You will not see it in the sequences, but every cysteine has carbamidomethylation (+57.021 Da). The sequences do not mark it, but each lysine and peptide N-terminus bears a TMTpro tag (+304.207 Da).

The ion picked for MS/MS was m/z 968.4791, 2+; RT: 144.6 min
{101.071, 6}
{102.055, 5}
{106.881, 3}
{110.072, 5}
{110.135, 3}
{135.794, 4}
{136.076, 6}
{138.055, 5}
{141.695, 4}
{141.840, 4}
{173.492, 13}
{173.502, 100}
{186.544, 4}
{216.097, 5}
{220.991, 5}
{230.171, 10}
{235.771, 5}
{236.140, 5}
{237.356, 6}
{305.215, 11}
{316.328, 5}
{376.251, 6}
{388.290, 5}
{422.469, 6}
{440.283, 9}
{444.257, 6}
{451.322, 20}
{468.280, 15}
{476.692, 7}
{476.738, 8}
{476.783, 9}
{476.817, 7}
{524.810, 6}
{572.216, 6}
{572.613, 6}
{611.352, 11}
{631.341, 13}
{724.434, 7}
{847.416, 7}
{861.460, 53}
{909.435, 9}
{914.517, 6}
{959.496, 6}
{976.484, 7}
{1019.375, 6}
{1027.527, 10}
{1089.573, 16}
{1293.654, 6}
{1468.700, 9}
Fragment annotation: 451.322 = y1 +K | 611.352 = y2 +C | 724.434 = y3 +I | 1027.527 = y6 +GDM | 468.280 = b1 +Y | 631.341 = b2 +Y | 909.435 = b4 +YD | 440.283 = a1 | 136.076 = imm Y | 305.215 = intact tag
Sequences that fit: {"YYYDGDMICK": "almost certain, 99%"}
Mods: only the fixed ones
Chemical formula: C75[13C]14H132N14[15N]4O25S2
Calculated monoisotopic mass: 1934.9404 Da
Share of listed intensity explained: 22%
Protein match: GA-binding protein alpha chain (Gabpa, Q00422)
Position in protein: 380-389
Organism: Mus musculus
Observed mass: 1934.944 Da

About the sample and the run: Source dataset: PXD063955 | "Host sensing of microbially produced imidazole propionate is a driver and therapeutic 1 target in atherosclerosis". The sample derives from Mus musculus. The protein sample was treated with trypsin for digestion. The measurements used Orbitrap Fusion as the mass spectrometer and HCD for fragmentation.